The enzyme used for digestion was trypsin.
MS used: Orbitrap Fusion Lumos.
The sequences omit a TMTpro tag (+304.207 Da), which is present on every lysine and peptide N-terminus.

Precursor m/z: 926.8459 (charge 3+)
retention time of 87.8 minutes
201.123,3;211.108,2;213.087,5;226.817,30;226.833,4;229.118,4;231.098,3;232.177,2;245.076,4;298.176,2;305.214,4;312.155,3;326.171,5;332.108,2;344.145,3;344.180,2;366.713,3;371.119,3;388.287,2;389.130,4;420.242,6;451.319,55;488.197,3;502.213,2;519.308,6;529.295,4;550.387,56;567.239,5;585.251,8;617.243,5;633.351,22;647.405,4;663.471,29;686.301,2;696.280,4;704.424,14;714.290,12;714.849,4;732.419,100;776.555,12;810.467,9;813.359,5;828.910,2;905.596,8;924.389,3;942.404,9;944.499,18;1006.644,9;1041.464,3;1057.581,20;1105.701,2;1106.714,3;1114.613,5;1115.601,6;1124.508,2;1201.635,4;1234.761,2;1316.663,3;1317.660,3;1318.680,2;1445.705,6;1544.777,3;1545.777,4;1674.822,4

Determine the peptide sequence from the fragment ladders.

The precursor m/z of 926.8459 at charge 3+ translates to a neutral mass of 2777.516 Da.

The y ions, taken from the C-terminus, build up from water plus a proton (19.018):
y1 451.319: +432.301 = K(+304.21)
y2 550.387: +99.068 = V
y3 663.471: +113.084 = L/I
y4 776.555: +113.084 = L/I
y5 905.596: +129.041 = E
y6 1006.644: +101.048 = T
y8 1234.761: +228.117 = a gap that may be D + L/I, or E + V (this step gives no order)
From the end of the y ladder to the whole peptide (MH+): 1543.76 = a gap, left open

b series | from N-terminus | start H+ (1.007):
b1 420.242: +419.235 = D with the terminal +304.21
b2 519.308: +99.066 = V
b3 633.351: +114.043 = N
b4 732.419: +99.068 = V
b6 944.499: +212.080 = a gap that may be D + P (this step gives no order)
b7 1057.581: +113.082 = L/I
b8 1114.613: +57.032 = G
b9 1201.635: +87.022 = S
b10 1316.663: +115.028 = D
b11 1445.705: +129.042 = E
b12 1544.777: +99.072 = V

That gives DVNV[212.080]LGSDEV[228.117]TELLVK; these steps do not settle the rest. Read L as L or I.

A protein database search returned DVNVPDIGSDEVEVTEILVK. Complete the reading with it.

Gap 212.080 -> PD (212.080)
Gap 228.117 -> EV (228.111)
The whole peptide comes to 2777.520 Da, against 2777.516 measured.

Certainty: 0.99
Labelled peaks: 732.419 is b4, 550.387 is y2, 451.319 is y1, 663.471 is y3, 633.351 is b3, 1057.581 is b7, 944.499 is b6, 704.424 is a4, 776.555 is y4, 1006.644 is y6, 585.251 is PDIGSD internal, 905.596 is y5, 420.242 is b1, 1445.705 is b11, 519.308 is b2, 1114.613 is b8, 213.087 is PD internal, 326.171 is PDI internal, 305.214 is whole tag, 1545.777 is b12 13C, 229.118 is DI internal, 389.130 is GSDE internal, 245.076 is DE internal, 1201.635 is b9, 312.155 is VPD internal, 1317.660 is b10 13C, 1544.777 is b12, 1316.663 is b10, 344.145 is DEV internal, 231.098 is TE internal, 201.123 is VT internal, 344.180 is TEI internal, 332.108 is SDE internal, 1234.761 is y8